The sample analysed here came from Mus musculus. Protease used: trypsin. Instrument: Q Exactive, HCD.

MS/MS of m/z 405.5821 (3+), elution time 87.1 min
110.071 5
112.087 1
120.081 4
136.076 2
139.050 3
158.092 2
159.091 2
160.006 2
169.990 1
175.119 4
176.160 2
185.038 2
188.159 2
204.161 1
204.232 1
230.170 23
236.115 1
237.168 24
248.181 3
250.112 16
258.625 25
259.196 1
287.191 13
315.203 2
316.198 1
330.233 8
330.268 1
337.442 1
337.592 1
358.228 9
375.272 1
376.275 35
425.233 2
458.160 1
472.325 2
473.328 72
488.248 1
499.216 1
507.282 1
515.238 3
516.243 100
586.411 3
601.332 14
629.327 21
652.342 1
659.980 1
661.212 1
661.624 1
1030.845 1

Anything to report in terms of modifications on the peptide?
Yes. To be listed: a TMT 6/10/11-plex tag on K8.

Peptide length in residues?
8 amino acid residues.

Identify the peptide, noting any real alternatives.
ERTELLPK[TMT6plex], probability 85%

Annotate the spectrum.
immonium R-NH3 112.087, tag ion 230.170, y2²⁺ 237.168, b4-NH3²⁺ 250.112, b4²⁺ 258.625, y1 376.275, y2 473.328, a4 488.248, b4-NH3 499.216, b4 516.243, y3 586.411, a5 601.332, b5 629.327

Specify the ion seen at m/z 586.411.
What appears at m/z 586.411 is y3, namely the last 3 residues (LPK), charge 1+.

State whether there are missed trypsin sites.
Cleavage was missed after R2, for a total of 1.

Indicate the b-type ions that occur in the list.
b4 and b5.

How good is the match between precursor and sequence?
The calculated m/z is 405.5817, so the error is +0.9 ppm.